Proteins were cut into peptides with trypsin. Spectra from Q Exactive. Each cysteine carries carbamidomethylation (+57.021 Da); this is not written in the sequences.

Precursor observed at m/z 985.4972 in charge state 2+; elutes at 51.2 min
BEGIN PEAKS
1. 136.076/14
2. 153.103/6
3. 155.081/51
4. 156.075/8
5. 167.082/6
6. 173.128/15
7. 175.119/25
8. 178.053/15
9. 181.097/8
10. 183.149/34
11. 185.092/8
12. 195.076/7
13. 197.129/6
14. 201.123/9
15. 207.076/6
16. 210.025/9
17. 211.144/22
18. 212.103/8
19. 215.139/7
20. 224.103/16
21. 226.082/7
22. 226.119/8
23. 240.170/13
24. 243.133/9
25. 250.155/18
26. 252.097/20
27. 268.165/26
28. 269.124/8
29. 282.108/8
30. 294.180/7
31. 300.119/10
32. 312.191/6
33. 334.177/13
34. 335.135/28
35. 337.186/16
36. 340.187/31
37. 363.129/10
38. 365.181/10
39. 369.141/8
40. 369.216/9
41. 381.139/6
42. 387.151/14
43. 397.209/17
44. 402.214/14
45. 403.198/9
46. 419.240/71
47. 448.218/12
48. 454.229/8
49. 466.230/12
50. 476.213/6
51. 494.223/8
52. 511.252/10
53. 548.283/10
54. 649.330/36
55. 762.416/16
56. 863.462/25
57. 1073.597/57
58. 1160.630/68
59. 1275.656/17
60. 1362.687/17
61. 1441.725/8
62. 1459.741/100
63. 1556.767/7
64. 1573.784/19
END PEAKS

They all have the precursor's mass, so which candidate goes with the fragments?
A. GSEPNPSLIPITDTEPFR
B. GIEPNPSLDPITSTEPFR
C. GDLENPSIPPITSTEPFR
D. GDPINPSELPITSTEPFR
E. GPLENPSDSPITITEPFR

E

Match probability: 0.99
Peak labels:
b2 155.081
internal PS-H2O 167.082
y1 175.119
internal PL-CO 183.149
internal PS 185.092
internal IT-H2O 197.129
internal PL 211.144
internal NP 212.103
internal IT 215.139
a3 240.170
internal LE 243.133
b3-H2O 250.155
b3 268.165
internal PSD-H2O 282.108
internal PIT-H2O 294.180
internal PSD 300.119
internal PIT 312.191
internal PLE 340.187
a4 369.216
internal PSDS 387.151
b4 397.209
y3-NH3 402.214
y3 419.240
internal PLEN 454.229
b5-NH3 494.223
b5 511.252
y4 548.283
y5 649.330
y6 762.416
y7 863.462
y9 1073.597
y10 1160.630
y11 1275.656
y12 1362.687
y13-H2O 1441.725
y13 1459.741
y14-NH3 1556.767
y14 1573.784